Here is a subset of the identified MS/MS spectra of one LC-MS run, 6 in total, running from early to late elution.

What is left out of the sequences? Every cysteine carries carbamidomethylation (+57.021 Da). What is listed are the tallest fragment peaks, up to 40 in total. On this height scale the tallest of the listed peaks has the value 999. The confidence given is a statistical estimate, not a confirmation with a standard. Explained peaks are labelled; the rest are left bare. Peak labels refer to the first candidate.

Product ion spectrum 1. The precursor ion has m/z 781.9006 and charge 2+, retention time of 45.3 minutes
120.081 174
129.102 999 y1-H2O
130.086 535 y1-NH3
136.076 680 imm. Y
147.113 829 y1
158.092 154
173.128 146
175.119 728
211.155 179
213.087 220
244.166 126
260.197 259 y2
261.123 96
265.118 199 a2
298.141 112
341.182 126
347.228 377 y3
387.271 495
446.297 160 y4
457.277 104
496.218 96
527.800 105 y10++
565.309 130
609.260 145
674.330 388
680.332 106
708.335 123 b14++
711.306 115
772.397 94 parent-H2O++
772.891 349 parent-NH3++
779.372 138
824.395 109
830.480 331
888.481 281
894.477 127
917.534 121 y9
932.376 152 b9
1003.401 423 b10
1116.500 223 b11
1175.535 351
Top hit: YEGGTHDTAAIVSLK selected as M+1
Reliability: secure
Next best: nothing close
Matched intensity: 53%; Backbone bonds with an ion: 8 of 14; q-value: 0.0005; Neutral mass: 1561.787 Da (M+1 peak)

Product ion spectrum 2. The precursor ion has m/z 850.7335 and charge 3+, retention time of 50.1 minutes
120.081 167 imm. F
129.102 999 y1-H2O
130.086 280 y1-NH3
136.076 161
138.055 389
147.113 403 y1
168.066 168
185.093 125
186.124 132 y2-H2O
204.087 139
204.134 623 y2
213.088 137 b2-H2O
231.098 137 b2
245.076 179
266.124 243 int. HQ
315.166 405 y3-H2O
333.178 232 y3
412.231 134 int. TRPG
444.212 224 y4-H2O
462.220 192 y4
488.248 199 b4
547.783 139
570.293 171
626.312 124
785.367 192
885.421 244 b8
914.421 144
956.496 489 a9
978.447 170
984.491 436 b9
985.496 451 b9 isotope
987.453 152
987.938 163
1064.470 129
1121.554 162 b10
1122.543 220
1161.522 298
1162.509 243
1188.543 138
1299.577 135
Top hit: TETRPGWGVHQGFDTSSELEEGK selected as M+3
Reliability: probable
Next best: nothing close
Matched intensity: 64%; Backbone bonds with an ion: 9 of 22; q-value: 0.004; Neutral mass: 2549.179 Da (M+3 peak)

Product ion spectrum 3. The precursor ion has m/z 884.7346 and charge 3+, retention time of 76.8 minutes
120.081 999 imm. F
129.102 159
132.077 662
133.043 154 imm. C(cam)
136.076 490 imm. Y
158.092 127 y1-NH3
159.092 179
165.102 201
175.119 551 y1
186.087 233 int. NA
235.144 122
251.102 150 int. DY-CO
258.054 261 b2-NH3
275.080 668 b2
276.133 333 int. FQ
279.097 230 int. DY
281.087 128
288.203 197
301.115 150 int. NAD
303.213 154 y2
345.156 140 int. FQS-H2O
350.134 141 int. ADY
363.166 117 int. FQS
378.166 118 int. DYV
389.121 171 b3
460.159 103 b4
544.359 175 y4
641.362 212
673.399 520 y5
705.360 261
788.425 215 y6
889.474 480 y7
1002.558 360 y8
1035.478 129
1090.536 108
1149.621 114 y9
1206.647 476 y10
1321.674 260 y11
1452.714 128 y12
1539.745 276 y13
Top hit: NCNADYVFQSMDGFLTDEQIKR selected as M+1
Reliability: secure
Next best: nothing close
Matched intensity: 78%; Backbone bonds with an ion: 15 of 21; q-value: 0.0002; Neutral mass: 2651.182 Da (M+1 peak)

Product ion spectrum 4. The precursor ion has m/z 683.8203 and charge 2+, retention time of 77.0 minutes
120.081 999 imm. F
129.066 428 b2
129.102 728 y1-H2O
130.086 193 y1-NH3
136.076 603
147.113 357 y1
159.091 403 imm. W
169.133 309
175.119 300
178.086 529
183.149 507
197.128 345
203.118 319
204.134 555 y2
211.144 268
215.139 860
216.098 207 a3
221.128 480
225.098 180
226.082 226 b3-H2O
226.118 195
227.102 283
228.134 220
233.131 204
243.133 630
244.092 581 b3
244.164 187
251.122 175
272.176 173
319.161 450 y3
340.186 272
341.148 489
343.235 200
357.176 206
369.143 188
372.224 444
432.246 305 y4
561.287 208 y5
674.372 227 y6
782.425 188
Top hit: GADDFWLEIDGK selected as M+1
Reliability: secure
Next best: nothing close
Matched intensity: 40%; Backbone bonds with an ion: 8 of 11; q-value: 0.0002; Neutral mass: 1365.626 Da (M+1 peak)

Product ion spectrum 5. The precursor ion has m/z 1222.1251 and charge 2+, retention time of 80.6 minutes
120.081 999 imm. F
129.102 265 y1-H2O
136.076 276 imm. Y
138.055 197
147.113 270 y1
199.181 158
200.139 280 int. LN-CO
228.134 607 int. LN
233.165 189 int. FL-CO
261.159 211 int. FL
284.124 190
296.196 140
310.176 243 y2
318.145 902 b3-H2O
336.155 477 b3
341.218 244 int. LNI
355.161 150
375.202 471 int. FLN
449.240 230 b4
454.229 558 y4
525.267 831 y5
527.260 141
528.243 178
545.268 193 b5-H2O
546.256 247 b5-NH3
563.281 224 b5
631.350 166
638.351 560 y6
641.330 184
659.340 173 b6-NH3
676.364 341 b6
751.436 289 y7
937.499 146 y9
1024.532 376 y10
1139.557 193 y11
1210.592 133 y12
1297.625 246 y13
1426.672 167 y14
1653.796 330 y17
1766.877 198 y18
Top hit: STFLNILGGLESADSGEIIAGSYK selected as M+1
Reliability: secure
Next best: nothing close
Matched intensity: 88%; Backbone bonds with an ion: 17 of 23; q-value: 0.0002; Neutral mass: 2442.236 Da (M+1 peak)

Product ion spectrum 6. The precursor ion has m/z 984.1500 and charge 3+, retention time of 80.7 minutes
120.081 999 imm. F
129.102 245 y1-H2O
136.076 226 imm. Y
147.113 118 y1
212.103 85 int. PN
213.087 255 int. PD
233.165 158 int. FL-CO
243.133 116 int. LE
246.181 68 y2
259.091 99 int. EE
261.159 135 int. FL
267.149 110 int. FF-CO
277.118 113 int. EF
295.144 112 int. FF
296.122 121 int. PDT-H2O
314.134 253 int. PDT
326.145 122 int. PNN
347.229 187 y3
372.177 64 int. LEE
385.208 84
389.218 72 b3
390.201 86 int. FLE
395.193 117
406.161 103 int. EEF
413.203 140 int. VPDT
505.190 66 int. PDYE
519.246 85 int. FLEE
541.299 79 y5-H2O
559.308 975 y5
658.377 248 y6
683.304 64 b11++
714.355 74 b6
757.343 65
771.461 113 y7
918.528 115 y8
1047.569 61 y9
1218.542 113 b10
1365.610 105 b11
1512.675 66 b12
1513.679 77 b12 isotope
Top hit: KPYPNNPDYEFFFLEEFIVPDTVK selected as M+2
Reliability: secure
Next best: nothing close
Matched intensity: 96%; Backbone bonds with an ion: 13 of 23; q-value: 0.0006; Neutral mass: 2949.428 Da (M+2 peak)

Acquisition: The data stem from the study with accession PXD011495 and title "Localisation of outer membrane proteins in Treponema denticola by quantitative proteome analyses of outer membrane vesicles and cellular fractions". Organism: Treponema denticola ATCC 35405. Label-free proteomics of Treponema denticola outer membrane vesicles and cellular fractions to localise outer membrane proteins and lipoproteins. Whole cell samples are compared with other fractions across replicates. Sample conditions: strain: ATCC 35405. Protease used: trypsin. Instrument | Q Exactive.